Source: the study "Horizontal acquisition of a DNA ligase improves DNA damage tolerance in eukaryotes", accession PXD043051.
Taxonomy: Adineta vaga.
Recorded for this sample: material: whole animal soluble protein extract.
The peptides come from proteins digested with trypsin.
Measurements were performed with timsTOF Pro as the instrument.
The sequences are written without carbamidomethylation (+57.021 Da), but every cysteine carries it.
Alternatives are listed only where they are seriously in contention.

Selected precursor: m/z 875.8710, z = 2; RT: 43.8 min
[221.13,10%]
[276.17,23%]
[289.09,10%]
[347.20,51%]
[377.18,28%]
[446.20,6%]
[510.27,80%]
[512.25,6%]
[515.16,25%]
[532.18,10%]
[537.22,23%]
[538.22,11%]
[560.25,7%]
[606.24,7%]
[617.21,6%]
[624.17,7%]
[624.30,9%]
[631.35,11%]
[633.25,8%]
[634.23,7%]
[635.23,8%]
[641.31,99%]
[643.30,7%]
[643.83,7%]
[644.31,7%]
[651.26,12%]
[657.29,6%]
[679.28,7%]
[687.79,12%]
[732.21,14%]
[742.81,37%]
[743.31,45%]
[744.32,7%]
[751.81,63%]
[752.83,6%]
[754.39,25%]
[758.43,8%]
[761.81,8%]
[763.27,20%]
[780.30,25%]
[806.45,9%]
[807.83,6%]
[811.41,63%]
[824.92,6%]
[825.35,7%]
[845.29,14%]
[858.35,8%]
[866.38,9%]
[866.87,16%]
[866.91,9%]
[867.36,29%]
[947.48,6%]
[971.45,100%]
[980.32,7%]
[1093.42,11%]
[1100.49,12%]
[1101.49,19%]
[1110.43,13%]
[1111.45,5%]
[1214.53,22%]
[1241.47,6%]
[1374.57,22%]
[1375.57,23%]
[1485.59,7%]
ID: TFQCNECGLMYATR - secure, 99%
Modifications: only the fixed ones | Elemental formula: C72H111N21O24S3 | Theoretical neutral mass: 1749.7273 Da | Mass error: +0.1 ppm | Intensity explained: 77% | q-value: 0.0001 | Precursor neutral mass: 1749.727 Da
Assigned peaks:
mz,ion
221.13,a2+
276.17,y2+
347.20,y3+
377.18,b3+
510.27,y4+
532.18,int(QCNE)
537.22,b4+
633.25,b5-H2O+
634.23,b5-NH3+
641.31,y5+
651.26,b5+
687.79,y11++
742.81,y12-H2O++
743.31,y12-NH3++
751.81,y12++
754.39,y6+
763.27,b6-NH3+
780.30,b6+
811.41,y7+
825.35,y13++
866.87,prec-H2O++
867.36,prec-NH3++
971.45,y8+
980.32,b8-NH3+
1093.42,b9-NH3+
1100.49,y9+
1110.43,b9+
1214.53,y10+
1241.47,b10+
1374.57,y11+
1375.57,y11+ 13C
1485.59,y12-NH3+